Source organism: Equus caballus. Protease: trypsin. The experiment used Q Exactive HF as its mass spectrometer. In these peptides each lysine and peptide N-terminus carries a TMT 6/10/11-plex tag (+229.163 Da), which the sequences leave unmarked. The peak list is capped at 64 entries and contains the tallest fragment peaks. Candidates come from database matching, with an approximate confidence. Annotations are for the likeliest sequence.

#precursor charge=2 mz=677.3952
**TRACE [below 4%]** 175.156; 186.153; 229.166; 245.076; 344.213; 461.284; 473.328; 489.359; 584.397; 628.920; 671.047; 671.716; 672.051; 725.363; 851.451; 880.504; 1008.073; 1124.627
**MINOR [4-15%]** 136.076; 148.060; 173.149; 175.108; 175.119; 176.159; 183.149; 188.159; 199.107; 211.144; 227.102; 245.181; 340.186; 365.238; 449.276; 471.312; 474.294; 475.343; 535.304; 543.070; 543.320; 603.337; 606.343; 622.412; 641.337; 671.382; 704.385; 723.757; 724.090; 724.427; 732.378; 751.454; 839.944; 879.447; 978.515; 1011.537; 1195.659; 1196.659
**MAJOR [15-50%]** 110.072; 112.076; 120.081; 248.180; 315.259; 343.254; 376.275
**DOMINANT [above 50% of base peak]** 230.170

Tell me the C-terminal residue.
Lysine, written K.

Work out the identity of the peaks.
376.28: y(1) +K, 475.34: y(2) +V, 622.41: y(3) +F, 751.45: y(4) +E, 880.50: y(5) +E, 1011.54: y(6) +M, 343.25: b(1) +L, 474.29: b(2) +M, 603.34: b(3) +E, 732.38: b(4) +E, 879.45: b(5) +F, 978.52: b(6) +V, 315.26: a(1), 704.39: a(4), 851.45: a(5), 120.08: immonium F, 230.17: cleaved tag

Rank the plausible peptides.
LMEEFVK, 99%

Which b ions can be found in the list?
b1, b2, b3, b4, b5 and b6.

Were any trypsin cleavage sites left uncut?
Count: 0.

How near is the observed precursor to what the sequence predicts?
Since the calculated m/z is 677.3963, the error works out to -1.6 ppm.

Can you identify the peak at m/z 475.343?
The peak at m/z 475.343 comes from y(2), that is, the last 2 residues (VK), charge 1+.